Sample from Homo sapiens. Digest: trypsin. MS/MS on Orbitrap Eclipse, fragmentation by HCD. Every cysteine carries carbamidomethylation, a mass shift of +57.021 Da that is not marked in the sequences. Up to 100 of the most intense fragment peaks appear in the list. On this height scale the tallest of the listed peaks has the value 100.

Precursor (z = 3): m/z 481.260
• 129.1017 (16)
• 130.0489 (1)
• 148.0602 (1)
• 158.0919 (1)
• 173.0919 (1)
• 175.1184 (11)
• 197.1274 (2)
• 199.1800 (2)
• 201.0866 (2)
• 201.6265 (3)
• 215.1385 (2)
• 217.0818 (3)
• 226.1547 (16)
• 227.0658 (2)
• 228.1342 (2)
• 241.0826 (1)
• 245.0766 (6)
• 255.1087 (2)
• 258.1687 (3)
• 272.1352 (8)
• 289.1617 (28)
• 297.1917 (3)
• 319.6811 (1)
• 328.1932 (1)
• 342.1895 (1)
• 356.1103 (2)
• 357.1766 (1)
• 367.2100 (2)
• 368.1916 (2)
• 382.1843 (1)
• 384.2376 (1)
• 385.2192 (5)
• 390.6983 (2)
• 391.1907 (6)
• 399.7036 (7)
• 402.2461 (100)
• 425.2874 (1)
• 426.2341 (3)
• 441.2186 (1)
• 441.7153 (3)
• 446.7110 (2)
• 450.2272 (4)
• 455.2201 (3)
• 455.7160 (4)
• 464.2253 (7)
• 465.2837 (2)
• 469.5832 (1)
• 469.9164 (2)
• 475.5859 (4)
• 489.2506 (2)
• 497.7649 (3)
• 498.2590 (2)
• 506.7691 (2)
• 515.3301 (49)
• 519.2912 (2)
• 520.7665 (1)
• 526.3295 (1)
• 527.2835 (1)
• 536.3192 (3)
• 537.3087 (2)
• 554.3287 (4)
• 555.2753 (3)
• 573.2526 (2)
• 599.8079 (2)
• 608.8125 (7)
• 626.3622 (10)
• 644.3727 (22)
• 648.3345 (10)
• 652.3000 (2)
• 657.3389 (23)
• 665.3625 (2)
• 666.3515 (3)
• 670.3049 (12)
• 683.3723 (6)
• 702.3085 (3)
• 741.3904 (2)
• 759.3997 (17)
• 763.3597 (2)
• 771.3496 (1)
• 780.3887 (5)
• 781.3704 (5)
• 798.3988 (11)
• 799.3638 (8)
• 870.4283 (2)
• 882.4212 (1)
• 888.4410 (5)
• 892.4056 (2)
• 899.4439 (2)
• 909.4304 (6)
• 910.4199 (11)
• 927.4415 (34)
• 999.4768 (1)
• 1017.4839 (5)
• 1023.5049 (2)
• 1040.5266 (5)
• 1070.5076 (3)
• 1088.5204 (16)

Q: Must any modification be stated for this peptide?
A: No modifications to list.

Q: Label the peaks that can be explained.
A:
175.1184 y1
289.1617 y2
402.2461 y3
201.6265 y3²⁺
515.3301 y4
258.1687 y4²⁺
644.3727 y5
759.3997 y6
888.4410 y7
1017.4839 y8
1088.5204 y9
608.8125 y10²⁺
657.3389 y11²⁺
226.1547 b2
425.2874 b4
554.3287 b5
683.3723 b6
342.1895 b6²⁺
798.3988 b7
399.7036 b7²⁺
927.4415 b8
464.2253 b8²⁺
1040.5266 b9
520.7665 b9²⁺
158.0919 y1-NH3
272.1352 y2-NH3
384.2376 y3-H2O
385.2192 y3-NH3
626.3622 y5-H2O
741.3904 y6-H2O
870.4283 y7-H2O
999.4768 y8-H2O
1070.5076 y9-H2O
599.8079 y10-H2O²⁺
648.3345 y11-H2O²⁺
536.3192 b5-H2O
537.3087 b5-NH3
665.3625 b6-H2O
666.3515 b6-NH3
780.3887 b7-H2O
781.3704 b7-NH3
390.6983 b7-H2O²⁺
391.1907 b7-NH3²⁺
909.4304 b8-H2O
910.4199 b8-NH3
455.2201 b8-H2O²⁺
455.7160 b8-NH3²⁺
1023.5049 b9-NH3
899.4439 a8
475.5859 precursor-NH3³⁺
173.0919 int(AE-CO)
201.0866 int(AE)
217.0818 int(ED-CO)
227.0658 int(ED-H2O)
228.1342 int(LN)
245.0766 int(ED)
297.1917 int(PKA)
426.2341 int(PKAE)
555.2753 int(PKAEE)
670.3049 int(PKAEED)

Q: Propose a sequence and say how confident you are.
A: KPKAEEDEILNR
Conf.: very high, 99%
Other possibilities: none found

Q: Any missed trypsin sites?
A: Missed sites: 1, after K3.

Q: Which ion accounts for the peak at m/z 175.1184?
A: m/z 175.1184 represents y1, namely the last residue (R), charge 1+.